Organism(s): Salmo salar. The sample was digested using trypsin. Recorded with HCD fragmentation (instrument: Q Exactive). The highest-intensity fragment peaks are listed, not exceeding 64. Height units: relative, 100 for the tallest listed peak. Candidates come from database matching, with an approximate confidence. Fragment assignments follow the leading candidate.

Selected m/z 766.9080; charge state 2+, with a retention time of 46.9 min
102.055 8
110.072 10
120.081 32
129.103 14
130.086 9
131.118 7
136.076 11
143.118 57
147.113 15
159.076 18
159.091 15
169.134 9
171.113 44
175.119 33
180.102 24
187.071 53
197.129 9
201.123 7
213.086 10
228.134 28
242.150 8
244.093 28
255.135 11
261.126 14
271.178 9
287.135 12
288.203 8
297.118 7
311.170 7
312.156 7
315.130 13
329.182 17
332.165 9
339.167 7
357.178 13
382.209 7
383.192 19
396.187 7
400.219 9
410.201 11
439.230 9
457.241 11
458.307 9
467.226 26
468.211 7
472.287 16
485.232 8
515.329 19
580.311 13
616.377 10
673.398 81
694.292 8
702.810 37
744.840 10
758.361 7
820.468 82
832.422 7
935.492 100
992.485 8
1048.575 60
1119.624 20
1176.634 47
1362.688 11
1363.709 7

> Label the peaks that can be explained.
175.119 (y1), 288.203 (y2), 458.307 (y4), 515.329 (y5), 616.377 (y6), 673.398 (y7), 820.468 (y8), 935.492 (y9), 1048.575 (y10), 1119.624 (y11), 1176.634 (y12), 1362.688 (y14), 171.113 (b2), 228.134 (b3), 357.178 (b4), 485.232 (b6), 271.178 (y2-NH3), 339.167 (b4-H2O), 396.187 (b5-H2O), 467.226 (b6-H2O), 580.311 (b7-H2O), 143.118 (a2), 329.182 (a4), 457.241 (a6), 159.076 (GT internal), 187.071 (GE internal), 242.150 (GAL internal), 244.093 (GEG internal), 315.130 (GEGA internal), 102.055 (immonium E), 120.081 (immonium F)

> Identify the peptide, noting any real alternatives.
GLGEGALDFGTGGLLR - 99%

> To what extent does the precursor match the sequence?
A theoretical m/z of 766.9070 puts the error at +1.3 ppm.